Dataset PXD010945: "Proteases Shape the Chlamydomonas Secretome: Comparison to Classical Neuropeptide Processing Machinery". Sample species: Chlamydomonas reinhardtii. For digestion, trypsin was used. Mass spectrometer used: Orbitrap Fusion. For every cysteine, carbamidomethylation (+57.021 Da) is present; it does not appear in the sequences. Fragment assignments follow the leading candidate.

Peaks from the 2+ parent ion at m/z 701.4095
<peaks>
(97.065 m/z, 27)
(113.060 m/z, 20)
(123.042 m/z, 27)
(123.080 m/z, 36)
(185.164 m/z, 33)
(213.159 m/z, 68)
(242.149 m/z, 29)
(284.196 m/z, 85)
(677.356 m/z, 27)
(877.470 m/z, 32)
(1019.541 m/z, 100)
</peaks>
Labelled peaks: 677.36: y5+; 877.47: y7+ +SL; 1019.54: y9+ +AA; 213.16: b2+ +LV; 284.20: b3+ +A; 185.16: a2+; 242.15: int AVA
Leading candidate: LVAVAASLPELYR, highly likely
Modified residues: none | Molecular formula: C65H108N16O18 | Calculated mass: 1400.8028 Da | Error: +1.2 ppm | Explained intensity: 77% | Backbone bonds with an ion: 5 of 12 | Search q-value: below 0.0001 | Observed mass: 1400.804 Da | Order taken from the database: L1-V2, S7-L8, P9-R13